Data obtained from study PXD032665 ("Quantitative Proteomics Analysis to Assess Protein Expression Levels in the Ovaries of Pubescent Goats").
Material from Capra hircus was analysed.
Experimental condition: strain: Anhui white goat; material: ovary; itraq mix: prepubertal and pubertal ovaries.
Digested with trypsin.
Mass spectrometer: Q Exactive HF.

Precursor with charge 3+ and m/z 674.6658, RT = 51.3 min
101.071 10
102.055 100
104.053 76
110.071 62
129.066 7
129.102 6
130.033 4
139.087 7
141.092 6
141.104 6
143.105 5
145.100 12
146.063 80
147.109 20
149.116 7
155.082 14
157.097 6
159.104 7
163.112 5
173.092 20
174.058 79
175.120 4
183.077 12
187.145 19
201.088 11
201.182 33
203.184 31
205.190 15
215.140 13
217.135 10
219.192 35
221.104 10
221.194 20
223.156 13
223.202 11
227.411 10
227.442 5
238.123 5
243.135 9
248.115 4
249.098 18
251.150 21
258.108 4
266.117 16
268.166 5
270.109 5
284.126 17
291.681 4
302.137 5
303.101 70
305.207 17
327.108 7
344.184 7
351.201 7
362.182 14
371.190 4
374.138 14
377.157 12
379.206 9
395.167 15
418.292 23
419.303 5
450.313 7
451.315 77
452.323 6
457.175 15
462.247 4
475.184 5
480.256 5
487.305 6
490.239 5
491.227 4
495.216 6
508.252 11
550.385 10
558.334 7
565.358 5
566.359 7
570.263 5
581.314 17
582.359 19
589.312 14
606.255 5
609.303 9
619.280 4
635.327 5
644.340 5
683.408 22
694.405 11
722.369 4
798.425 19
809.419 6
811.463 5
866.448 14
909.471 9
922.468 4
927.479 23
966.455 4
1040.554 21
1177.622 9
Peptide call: [+42.0106]-MEATLEQHLEDTMK[+304.2054]
Confidence in the match: very strong, 99%
Formula: C78[13C]7H140N21[15N]O30S2 | Theoretical neutral mass: 2020.9752 Da | Error: +0.2 ppm | Share of listed intensity explained: 63% | Backbone bonds with an ion: 11 of 13 | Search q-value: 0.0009 | Precursor neutral mass: 2020.976 Da
Assigned peaks:
- 101.071: Q immonium
- 102.055: E immonium
- 104.053: M immonium
- 110.071: H immonium
- 146.063: a1
- 155.082: AT-H2O internal
- 173.092: AT internal
- 174.058: b1
- 183.077: EA-H2O internal
- 187.145: TL-CO internal
- 201.088: EA internal
- 215.140: TL internal
- 223.156: HL-CO internal
- 243.135: LE internal
- 251.150: HL internal
- 258.108: EQ internal
- 284.126: EAT-H2O internal
- 291.681: y2++
- 302.137: EAT internal
- 303.101: b2
- 344.184: TLE internal
- 371.190: LEQ internal
- 374.138: b3
- 377.157: EQH-H2O internal
- 379.206: QHL internal
- 395.167: EQH internal
- 451.315: y1
- 457.175: b4-H2O
- 475.184: b4
- 495.216: HLED internal
- 508.252: LEQH internal
- 570.263: b5-H2O
- 582.359: y2
- 589.312: y7++
- 644.340: y8-H2O++
- 683.408: y3
- 798.425: y4
- 909.471: y5-H2O
- 927.479: y5
- 1040.554: y6
- 1177.622: y7